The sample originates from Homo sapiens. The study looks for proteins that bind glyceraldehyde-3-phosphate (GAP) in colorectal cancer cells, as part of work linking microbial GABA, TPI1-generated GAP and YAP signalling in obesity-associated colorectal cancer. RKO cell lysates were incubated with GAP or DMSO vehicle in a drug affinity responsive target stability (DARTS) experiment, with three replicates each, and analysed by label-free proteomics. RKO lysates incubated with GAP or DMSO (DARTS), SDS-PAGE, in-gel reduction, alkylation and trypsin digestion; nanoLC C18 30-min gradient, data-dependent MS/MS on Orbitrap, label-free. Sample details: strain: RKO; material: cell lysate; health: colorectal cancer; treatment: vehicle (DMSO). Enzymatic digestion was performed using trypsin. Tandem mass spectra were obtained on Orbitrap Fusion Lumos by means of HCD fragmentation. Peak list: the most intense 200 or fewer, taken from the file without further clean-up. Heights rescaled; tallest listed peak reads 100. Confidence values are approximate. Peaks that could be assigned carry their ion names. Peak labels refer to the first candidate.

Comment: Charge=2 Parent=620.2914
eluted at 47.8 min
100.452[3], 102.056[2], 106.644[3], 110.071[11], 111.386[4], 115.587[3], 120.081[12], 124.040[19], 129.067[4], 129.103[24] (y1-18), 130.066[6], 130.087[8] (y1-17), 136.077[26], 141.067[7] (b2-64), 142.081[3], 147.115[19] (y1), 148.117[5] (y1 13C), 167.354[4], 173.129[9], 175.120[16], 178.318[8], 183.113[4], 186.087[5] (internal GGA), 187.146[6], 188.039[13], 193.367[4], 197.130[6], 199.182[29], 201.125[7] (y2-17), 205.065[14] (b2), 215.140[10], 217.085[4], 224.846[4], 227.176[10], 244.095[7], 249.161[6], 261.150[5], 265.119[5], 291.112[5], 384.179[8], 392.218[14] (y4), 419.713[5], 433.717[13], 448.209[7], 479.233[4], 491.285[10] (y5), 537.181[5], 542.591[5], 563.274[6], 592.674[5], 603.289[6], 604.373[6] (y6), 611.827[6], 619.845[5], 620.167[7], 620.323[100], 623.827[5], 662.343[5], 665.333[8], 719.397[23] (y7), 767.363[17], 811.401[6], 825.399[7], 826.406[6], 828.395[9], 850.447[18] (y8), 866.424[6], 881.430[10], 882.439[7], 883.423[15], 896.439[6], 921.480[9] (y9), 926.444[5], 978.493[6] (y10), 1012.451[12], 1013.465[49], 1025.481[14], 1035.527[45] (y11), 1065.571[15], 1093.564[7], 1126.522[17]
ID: GM[+15.9949]GGAMDLVSSAK 0.99
Modifications: oxidation on M2
Calculated mass: 1238.5635 Da
Bonds covered: 9 of 12
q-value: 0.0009
Protein match: Succinyl-CoA:3-ketoacid coenzyme A transferase 1, mitochondrial (OXCT1, P55809)
Position in protein: 422-434
Organism: Homo sapiens